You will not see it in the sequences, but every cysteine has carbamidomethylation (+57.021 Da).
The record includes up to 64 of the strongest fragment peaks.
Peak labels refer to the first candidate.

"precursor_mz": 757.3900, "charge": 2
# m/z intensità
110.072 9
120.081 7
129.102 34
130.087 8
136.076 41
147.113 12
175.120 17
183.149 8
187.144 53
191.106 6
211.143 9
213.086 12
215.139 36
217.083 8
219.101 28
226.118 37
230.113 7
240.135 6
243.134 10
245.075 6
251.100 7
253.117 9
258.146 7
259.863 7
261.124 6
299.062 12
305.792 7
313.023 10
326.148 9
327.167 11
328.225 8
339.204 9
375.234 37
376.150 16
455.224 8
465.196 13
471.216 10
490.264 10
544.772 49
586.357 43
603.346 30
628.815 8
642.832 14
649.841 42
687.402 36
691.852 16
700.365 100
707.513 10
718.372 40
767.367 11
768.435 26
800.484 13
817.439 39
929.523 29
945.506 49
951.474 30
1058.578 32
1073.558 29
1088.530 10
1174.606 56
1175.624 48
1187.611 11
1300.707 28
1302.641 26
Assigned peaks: 175.120 [y1+], 375.234 [y3+], 490.264 [y4+], 603.346 [y5+], 718.372 [y6+], 817.439 [y7+], 945.506 [y8+], 1073.558 [y9+], 1174.606 [y10+], 1302.641 [y11+], 700.365 [y12++], 211.143 [b2+], 339.204 [b3+], 642.832 [y11-H2O++], 691.852 [y12-NH3++], 183.149 [a2+], 327.167 [int. PQT], 455.224 [int. PQTQ]
Proposed sequence: LPQTQQVDLDLSR selected as M+1
Certainty: 90%
Runners-up: -
Formula: C64H109N19O23
Monoisotopic mass: 1511.7944 Da
Cleavages seen: 11 of 12
Organism: Homo sapiens
Observed mass: 1512.765 Da (M+1 peak)

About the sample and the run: Sample organism: Homo sapiens. Fragmentation: HCD.